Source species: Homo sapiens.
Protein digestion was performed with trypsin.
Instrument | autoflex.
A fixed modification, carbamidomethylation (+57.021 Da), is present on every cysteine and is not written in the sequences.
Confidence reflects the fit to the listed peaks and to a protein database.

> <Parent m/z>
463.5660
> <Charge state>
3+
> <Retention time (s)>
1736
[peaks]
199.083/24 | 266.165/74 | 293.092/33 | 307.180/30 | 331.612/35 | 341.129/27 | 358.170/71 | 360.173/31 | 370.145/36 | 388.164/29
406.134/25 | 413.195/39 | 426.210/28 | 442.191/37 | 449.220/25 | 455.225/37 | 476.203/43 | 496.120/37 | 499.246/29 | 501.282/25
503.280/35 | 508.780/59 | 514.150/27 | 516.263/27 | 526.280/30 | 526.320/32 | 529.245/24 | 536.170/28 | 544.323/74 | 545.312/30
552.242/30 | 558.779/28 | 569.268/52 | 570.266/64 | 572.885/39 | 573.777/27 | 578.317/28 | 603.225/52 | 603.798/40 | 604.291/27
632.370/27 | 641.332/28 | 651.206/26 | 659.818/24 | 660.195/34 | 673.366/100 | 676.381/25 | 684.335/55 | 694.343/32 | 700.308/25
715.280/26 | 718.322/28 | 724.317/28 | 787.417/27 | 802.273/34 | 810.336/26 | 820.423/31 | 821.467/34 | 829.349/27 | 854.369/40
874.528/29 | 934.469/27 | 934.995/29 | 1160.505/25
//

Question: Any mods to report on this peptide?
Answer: No, none.

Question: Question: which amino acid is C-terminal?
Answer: Residue: lysine (K).

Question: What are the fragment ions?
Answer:
mz,ion
544.323,y4
673.366,y5 +E
820.423,y6 +F
934.469,y7 +N
516.263,y8++ +P
573.777,y9++ +D
358.170,b3 +KND
455.225,b4 +P
569.268,b5 +N
552.242,b5-NH3

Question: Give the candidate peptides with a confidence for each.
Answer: KNDPNFEIFHK (confidence 99%)

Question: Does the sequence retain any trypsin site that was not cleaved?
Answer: 1, C-terminal to K1.